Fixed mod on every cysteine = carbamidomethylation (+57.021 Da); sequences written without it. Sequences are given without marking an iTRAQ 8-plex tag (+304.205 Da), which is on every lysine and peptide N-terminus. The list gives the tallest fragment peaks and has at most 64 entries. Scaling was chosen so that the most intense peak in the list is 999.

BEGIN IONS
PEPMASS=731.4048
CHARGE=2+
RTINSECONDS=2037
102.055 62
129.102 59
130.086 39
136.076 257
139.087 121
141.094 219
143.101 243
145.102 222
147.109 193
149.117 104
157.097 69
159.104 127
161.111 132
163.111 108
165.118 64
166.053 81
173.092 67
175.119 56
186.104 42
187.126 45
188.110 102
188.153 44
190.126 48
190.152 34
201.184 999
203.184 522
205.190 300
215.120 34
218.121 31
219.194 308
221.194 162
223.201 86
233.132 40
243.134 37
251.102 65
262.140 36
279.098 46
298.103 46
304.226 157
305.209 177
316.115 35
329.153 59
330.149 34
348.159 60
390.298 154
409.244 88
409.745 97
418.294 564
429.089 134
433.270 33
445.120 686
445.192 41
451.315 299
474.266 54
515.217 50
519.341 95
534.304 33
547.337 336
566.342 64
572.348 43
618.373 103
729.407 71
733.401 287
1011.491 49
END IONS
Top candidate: LEADYDK
How sure: firm, 99%
Modifications: only the fixed ones; Theoretical neutral mass: 1460.7972 Da; Bonds covered: 6 of 6; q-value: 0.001; From protein: Regulator of nonsense transcripts 1 (Upf1, A0A0U1RS25); Protein positions: 307-313; Observed mass: 1460.795 Da
Peak labels: 418.294 [b(1)] | 547.337 [b(2)] | 451.315 [y(1)] | 733.401 [b(4)] | 136.076 [Y immonium] | 305.209 [cleaved tag] | 390.298 [a(1)] | 618.373 [b(3)] | 519.341 [a(2)] | 729.407 [y(3)] | 566.342 [y(2)] | 102.055 [E immonium] | 1011.491 [b(6)] | 298.103 [internal EAD-H2O] | 316.115 [internal EAD]

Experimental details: organism=Rattus rattus. The digesting enzyme was trypsin. The fragmentation method was HCD, and the measurements were made on LTQ Orbitrap Velos.